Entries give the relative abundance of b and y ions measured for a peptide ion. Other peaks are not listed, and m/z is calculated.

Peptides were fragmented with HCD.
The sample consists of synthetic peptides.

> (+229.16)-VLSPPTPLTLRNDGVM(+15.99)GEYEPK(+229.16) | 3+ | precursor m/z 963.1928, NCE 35
329.239 61 b1
376.276 17 y1
442.323 47 b2
473.328 100 y2
529.355 61 b3
602.371 9 y3
626.407 1 b4
702.942 2 b11(2+)
759.964 1 b12(2+)
765.434 10 y4
817.477 21 b13(2+)
824.508 13 b6
845.988 1 b14(2+)
894.477 2 y5
895.522 3 b15(2+)
951.498 10 y6
1032.535 2 y16(2+)
1131.586 2 y18(2+)
1135.692 2 b9
1180.112 4 y19(2+)
1208.125 2 b20(2+)
1223.628 2 y20(2+)
1254.624 4 y9
1280.170 2 y21(2+)
1633.948 2 b13

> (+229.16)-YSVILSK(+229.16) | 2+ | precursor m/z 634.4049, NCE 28
376.276 32 y1
393.234 81 b1
463.308 67 y2
480.266 36 b2
576.392 90 y3
579.334 81 b3
689.476 100 y4
692.418 75 b4
788.544 25 y5
805.502 47 b5
875.576 56 y6
892.534 18 b6

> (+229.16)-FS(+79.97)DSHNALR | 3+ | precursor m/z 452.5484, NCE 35
175.119 32 y1
288.203 7 y2
305.675 32 y5(2+)
349.191 42 y6(2+)
359.240 29 y3
377.239 4 b1
473.283 100 y4
499.203 2 b6(2+)
610.342 8 y5
659.264 5 b3
697.374 2 y6
746.296 2 b4

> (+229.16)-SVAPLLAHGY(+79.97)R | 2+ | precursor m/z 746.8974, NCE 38
175.119 40 y1
317.202 69 b1
416.271 79 b2
418.149 4 y2
475.170 22 y3
487.308 100 b3
503.747 6 y8(2+)
509.816 9 b8(2+)
538.327 15 b9(2+)
539.266 2 y9(2+)
584.361 8 b4
612.229 26 y4
659.842 12 b10(2+)
683.266 25 y5
697.445 40 b5
796.350 13 y6
810.529 29 b6
881.566 36 b7
909.434 6 y7
1006.487 66 y8
1018.625 6 b8
1075.646 3 b9
1077.524 25 y9
1176.593 14 y10

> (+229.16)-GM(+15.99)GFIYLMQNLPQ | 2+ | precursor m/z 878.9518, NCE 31
147.076 13 y1
244.129 100 y2
357.213 3 y3
434.227 1 b2
638.317 6 b4
751.401 18 b5
914.464 24 b6
1027.548 25 b7
1158.589 12 b8
1286.647 5 b9
1400.690 15 b10
1513.774 9 b11

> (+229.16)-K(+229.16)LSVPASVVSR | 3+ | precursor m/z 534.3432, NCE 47
175.119 54 y1
262.151 12 y2
294.218 38 b1(2+)
350.760 37 b2(2+)
358.208 2 y7(2+)
361.219 10 y3
394.276 100 b3(2+)
443.810 46 b4(2+)
460.288 6 y4
492.336 7 b5(2+)
527.855 23 b6(2+)
547.320 16 y5
571.371 16 b7(2+)
587.428 14 b1
618.357 17 y6
700.512 7 b2
715.410 41 y7
787.544 10 b3
814.478 4 y8
886.613 5 b4
901.510 7 y9
1014.594 7 y10

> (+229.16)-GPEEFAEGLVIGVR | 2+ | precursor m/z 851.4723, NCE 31
175.119 88 y1
274.187 5 y2
287.192 100 b1
331.209 24 y3
384.244 7 b2
444.293 19 y4
513.287 57 b3
543.361 13 y5
642.330 69 b4
656.445 7 y6
708.380 13 y13(2+)
713.467 96 y7
789.398 29 b5
860.435 29 b6
913.547 30 y9
989.478 53 b7
1046.499 31 b8
1060.615 37 y10
1159.583 39 b9
1189.658 31 y11
1258.652 32 b10
1371.736 14 b11
1415.753 26 y13
1428.757 7 b12
1527.826 11 b13

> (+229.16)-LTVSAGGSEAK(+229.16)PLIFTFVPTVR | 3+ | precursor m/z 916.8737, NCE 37
175.119 30 y1
274.187 4 y2
343.254 41 b1
375.235 1 y3
444.302 35 b2
472.288 32 y4
543.370 24 b3
571.356 8 y5
630.402 21 b4
645.384 2 y11(2+)
701.440 13 b5
718.425 8 y6
730.430 100 b11(2+)
758.461 8 b6
778.956 5 b12(2+)
815.482 8 b7
819.472 15 y7
824.013 14 y12(2+)
835.498 27 b13(2+)
859.532 21 y13(2+)
892.040 25 b14(2+)
902.514 21 b8
924.053 4 y14(2+)
965.574 14 b15(2+)
966.541 31 y8
996.080 5 y16(2+)
1016.098 15 b16(2+)
1024.591 11 y17(2+)
1031.557 15 b9
1060.109 10 y18(2+)
1079.625 14 y9
1089.632 11 b17(2+)
1102.594 11 b10
1103.625 27 y19(2+)
1139.167 12 b18(2+)
1153.160 12 y20(2+)
1192.709 6 y10
1203.683 22 y21(2+)
1238.217 2 b20(2+)
1287.751 7 b21(2+)
1289.762 78 y11
1459.852 3 b11
1647.020 2 y12
1718.057 2 y13

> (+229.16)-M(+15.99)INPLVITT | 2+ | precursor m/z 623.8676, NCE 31
120.066 4 y1
221.113 21 y2
334.197 3 y3
377.206 3 b1
490.290 4 b2
604.333 85 b3
701.385 2 b4
814.469 77 b5
913.538 100 b6
1026.622 24 b7

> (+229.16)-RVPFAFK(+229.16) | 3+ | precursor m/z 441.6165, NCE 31
193.639 30 b1(2+)
243.174 7 b2(2+)
262.176 16 y2(2+)
291.700 5 b3(2+)
297.694 3 y3(2+)
365.234 23 b4(2+)
376.276 71 y1
386.271 14 b1
400.753 18 b5(2+)
419.755 5 y5(2+)
474.287 10 b6(2+)
485.340 3 b2
523.344 100 y2
594.381 81 y3
729.461 5 b4
741.450 15 y4
800.498 5 b5
838.502 21 y5
937.571 3 y6
947.566 5 b6

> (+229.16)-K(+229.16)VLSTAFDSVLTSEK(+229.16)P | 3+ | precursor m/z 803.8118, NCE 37
116.071 4 y1
294.218 4 b1(2+)
343.752 7 b2(2+)
400.294 12 b3(2+)
443.810 9 b4(2+)
473.328 24 y2
494.334 23 b5(2+)
529.852 38 b6(2+)
587.428 6 b1
602.371 8 y3
603.387 19 b7(2+)
660.900 100 b8(2+)
686.497 4 b2
689.403 27 y4
704.416 78 b9(2+)
753.950 20 b10(2+)
790.451 38 y5
799.581 5 b3
810.492 9 b11(2+)
886.613 3 b4
903.535 24 y6
904.532 9 b13(2+)
987.660 4 b5
1002.603 3 y7
1058.697 4 b6
1089.635 5 y8
1204.662 4 y9
1320.793 5 b8
1407.825 2 b9

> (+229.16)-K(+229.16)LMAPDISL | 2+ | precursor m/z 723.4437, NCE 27
219.134 6 y2
332.218 1 y3
451.799 19 b4(2+)
500.325 2 b5(2+)
544.298 13 y5
557.838 100 b6(2+)
587.428 3 b1
614.380 80 b7(2+)
615.335 4 y6
657.896 57 b8(2+)
831.553 5 b3
902.590 12 b4
1114.669 1 b6
1227.754 2 b7